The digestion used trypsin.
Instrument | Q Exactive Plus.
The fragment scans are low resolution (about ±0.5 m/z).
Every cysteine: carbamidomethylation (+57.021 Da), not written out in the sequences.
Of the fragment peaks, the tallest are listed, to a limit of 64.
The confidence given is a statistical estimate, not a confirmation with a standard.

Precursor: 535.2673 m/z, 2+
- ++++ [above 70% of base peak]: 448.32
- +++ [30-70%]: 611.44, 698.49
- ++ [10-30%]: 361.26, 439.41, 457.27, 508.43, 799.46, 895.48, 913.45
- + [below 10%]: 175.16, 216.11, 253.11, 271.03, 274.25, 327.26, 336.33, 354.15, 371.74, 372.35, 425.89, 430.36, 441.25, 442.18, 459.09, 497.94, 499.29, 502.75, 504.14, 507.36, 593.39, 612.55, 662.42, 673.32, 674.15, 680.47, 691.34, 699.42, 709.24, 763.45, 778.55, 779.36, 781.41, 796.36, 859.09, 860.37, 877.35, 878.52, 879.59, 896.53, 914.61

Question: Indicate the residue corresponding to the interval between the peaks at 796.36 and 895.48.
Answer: The spacing of 99.12 matches valine (V), whose residue mass is 99.07.

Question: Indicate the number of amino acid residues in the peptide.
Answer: Length: 10 residues.

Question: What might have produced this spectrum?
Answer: GVNTSSYSVR
ID confidence: 99%
Alternatives: none

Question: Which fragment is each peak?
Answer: 175.16 y1; 271.03 b3; 274.25 y2; 354.15 b4-H2O; 361.26 y3; 372.35 b4; 441.25 b5-H2O; 448.32 y8-H2O++; 457.27 y8++; 459.09 b5; 611.44 y5; 612.55 y5 isotope; 680.47 y6-H2O; 691.34 b7-H2O; 698.49 y6; 699.42 y6 isotope; 709.24 b7; 781.41 y7-H2O; 796.36 b8; 799.46 y7; 877.35 b9-H2O; 895.48 b9; 913.45 y8; 914.61 y8 isotope

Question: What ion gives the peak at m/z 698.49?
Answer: The signal at m/z 698.49 corresponds to y6, namely the last 6 residues (SSYSVR), charge 1+.